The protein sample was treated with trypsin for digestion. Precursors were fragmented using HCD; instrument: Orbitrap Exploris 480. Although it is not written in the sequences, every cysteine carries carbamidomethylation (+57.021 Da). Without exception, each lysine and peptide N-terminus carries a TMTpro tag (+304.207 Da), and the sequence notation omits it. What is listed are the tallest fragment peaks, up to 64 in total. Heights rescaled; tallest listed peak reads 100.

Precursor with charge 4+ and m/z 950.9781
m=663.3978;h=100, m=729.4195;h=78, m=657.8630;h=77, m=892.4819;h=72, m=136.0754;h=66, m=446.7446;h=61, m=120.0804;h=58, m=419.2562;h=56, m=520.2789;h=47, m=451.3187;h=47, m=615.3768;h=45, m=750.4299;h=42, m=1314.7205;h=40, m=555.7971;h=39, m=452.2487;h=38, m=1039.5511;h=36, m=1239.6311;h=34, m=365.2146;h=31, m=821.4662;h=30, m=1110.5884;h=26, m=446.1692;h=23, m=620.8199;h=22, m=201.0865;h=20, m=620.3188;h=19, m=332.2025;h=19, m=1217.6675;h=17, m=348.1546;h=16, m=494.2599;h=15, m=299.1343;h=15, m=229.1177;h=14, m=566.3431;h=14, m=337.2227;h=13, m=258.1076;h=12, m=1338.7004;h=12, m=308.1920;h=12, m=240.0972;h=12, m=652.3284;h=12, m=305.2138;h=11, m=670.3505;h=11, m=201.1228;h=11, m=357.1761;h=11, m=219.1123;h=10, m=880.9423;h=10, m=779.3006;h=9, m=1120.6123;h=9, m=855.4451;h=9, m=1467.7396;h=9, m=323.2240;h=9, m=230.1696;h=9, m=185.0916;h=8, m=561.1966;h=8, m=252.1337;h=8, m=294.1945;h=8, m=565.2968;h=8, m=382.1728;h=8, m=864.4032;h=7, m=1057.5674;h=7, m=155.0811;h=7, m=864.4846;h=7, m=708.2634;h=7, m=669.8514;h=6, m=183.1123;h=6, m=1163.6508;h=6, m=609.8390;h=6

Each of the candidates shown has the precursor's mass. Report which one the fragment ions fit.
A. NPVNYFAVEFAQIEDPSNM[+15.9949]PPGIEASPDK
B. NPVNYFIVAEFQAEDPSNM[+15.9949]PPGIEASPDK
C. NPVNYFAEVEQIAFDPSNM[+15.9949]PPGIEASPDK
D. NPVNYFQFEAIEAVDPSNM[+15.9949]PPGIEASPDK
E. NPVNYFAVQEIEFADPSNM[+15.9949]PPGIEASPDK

The answer is C. Matched b and y fragment ions: 17 for A, 15 for B, 19 for C, 15 for D and 16 for E.

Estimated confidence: high
Ions assigned: y1+ at 451.3187, y2+ at 566.3431, y3+ at 663.3978, y3++ at 332.2025, y4+ at 750.4299, y5+ at 821.4662, y8+ at 1120.6123, y9+ at 1217.6675, y10+ at 1314.7205, y10++ at 657.8630, b1+ at 419.2562, b3+ at 615.3768, b4+ at 729.4195, b5+ at 892.4819, b6+ at 1039.5511, b7+ at 1110.5884, b8+ at 1239.6311, b9+ at 1338.7004, b10+ at 1467.7396, a5+ at 864.4846, internal-PG at 155.0811, internal-PS at 185.0916, internal-AE at 201.0865, internal-EV-CO at 201.1228, internal-FA at 219.1123, internal-EV at 229.1177, internal-EQ-H2O at 240.0972, internal-PPG at 252.1337, internal-EQ at 258.1076, internal-PSN at 299.1343, internal-FAE at 348.1546, internal-VEQ at 357.1761, internal-PPGI at 365.2146, internal-YFA at 382.1728, internal-PSNM[+15.9949] at 446.1692, internal-PPGIE at 494.2599, internal-PPGIEA at 565.2968, immonium F at 120.0804, immonium Y at 136.0754, tag ion at 305.2138